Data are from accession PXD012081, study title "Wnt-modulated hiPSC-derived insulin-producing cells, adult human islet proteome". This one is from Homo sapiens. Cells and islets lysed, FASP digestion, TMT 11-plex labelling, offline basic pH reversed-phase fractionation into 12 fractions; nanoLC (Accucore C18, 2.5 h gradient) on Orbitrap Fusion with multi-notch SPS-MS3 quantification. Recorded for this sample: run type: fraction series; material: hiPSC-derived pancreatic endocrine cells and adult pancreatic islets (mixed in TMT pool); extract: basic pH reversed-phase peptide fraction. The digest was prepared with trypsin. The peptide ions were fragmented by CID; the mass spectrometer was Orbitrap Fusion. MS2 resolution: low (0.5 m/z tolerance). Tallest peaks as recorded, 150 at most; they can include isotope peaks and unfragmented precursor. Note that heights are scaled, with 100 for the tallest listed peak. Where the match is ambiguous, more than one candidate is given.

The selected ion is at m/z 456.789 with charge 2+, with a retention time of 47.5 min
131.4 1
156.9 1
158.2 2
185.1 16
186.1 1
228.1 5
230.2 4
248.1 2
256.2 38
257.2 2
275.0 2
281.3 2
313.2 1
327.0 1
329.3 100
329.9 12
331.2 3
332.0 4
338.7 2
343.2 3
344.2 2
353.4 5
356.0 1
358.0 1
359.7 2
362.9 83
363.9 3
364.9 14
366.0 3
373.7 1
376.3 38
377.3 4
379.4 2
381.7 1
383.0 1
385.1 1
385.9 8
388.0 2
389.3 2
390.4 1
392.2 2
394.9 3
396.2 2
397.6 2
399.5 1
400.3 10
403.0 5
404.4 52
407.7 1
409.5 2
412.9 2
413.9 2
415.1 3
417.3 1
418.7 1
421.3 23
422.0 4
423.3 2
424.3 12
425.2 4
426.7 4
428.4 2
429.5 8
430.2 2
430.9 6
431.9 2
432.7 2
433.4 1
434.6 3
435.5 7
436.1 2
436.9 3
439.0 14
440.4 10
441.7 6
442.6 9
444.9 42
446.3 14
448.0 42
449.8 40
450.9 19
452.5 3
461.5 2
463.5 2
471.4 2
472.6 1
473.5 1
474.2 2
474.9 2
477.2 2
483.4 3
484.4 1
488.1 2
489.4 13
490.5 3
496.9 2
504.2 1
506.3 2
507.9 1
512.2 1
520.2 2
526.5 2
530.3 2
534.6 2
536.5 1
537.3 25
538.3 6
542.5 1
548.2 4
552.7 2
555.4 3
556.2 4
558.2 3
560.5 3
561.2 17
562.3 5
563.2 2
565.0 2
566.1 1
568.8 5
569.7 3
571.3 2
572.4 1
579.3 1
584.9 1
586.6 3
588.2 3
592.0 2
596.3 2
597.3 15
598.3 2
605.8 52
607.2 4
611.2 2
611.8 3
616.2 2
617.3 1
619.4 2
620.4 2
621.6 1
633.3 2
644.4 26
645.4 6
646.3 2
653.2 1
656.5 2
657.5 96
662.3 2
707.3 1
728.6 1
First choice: [Acetyl]-AAAPALK[TMT6plex] [99%]
Chemical formula: C39[13C]4H74N9[15N]O11
Bond coverage: 6 of 6
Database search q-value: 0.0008
From protein: Alpha-mannosidase 2C1 (MAN2C1, Q9NTJ4)
Protein positions: 2-8
Species: Homo sapiens
Stretches of unproven order: none
Assignments: 185.1 (b2), 228.1 (a3), 256.2 (b3), 329.3 (y4^2+), 364.9 (y5^2+), 376.3 (y1), 377.3 (y1 13C), 400.3 (y6^2+), 424.3 (b5), 425.2 (b5 13C), 448.0 (prec-H2O^2+), 471.4 (y2-H2O), 489.4 (y2), 490.5 (y2 13C), 537.3 (b6), 538.3 (b6 13C), 560.5 (y3), 657.5 (y4)